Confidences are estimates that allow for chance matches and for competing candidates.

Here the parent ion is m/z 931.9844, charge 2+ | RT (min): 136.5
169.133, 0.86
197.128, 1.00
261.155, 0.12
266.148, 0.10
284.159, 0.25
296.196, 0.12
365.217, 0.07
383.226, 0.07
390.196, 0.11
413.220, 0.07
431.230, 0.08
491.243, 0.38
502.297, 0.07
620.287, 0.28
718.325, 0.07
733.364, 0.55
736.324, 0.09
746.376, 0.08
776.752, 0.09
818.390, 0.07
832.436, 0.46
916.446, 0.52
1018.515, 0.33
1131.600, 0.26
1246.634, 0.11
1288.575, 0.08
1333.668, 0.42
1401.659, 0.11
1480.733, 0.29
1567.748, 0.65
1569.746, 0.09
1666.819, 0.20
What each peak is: {"261.155": "y3", "390.196": "y4", "491.243": "y5", "620.287": "y6", "733.364": "y7", "832.436": "y8", "1018.515": "y9", "1131.600": "y10", "1246.634": "y11", "1333.668": "y12", "1480.733": "y13", "1567.748": "y14", "1666.819": "y15", "197.128": "b2", "296.196": "b3", "383.226": "b4", "365.217": "b4-18", "169.133": "a2", "266.148": "internal-PVS-18", "284.159": "internal-PVS", "431.230": "internal-PVSF"}
Leading candidate: VPVSFSDLWVLETEGGK
Match confidence: 99%
Alternatives: -
Modified residues: none | Elemental formula: C86H131N19O27 | Explained intensity: 83% | Bond coverage: 13 of 16 | Species: Chlamydomonas reinhardtii | Residues the ladder does not order: V1-P2, G15-K17

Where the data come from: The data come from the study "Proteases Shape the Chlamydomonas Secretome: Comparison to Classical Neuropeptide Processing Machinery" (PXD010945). Biological source: Chlamydomonas reinhardtii. The sample: material: soluble secretome of mating gametes; extract: SDS-PAGE gel slice, tryptic digest. Enzyme: trypsin. Measurements were performed with Orbitrap Fusion as the instrument.